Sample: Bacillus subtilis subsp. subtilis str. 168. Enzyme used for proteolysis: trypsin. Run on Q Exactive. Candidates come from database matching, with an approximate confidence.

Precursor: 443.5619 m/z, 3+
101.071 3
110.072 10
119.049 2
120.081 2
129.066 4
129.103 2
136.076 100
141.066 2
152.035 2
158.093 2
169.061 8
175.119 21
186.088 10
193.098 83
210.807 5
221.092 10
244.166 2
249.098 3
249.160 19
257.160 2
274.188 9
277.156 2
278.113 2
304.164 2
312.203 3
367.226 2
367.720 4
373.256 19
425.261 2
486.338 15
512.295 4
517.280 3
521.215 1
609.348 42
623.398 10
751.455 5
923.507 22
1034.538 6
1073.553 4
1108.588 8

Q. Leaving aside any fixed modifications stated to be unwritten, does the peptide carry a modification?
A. Nope.

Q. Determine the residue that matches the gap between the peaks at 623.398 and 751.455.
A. The peaks are 128.057 apart, matching glutamine (Q) with residue mass 128.059.

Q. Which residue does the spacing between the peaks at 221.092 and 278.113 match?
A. The gap comes to 57.021. The residue that fits is glycine (G), residue mass 57.021.

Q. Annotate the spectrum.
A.
101.071	Q immonium
110.072	H immonium
136.076	Y immonium
158.093	y1-NH3
175.119	y1
186.088	int(GQ)
193.098	a2
221.092	b2
257.160	y2-NH3
274.188	y2
278.113	b3
312.203	y5++
367.720	y6-NH3++
373.256	y3
486.338	y4
517.280	y9-H2O++
623.398	y5
751.455	y6
923.507	y8
1034.538	y9-NH3
1108.588	y10

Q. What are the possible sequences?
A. GYGQGDQHIVVR
Conf.: near certain
Other possibilities: nothing close

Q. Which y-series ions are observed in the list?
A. y1, y2, y3, y4, y5, y6, y8 and y10.

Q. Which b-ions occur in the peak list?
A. b2 and b3.

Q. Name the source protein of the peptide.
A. Chaperone protein DnaJ (dnaJ, P17631), residues 320 to 331.

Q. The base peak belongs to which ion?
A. The ion at m/z 136.076 is Y immonium, corresponding to the immonium ion of tyrosine.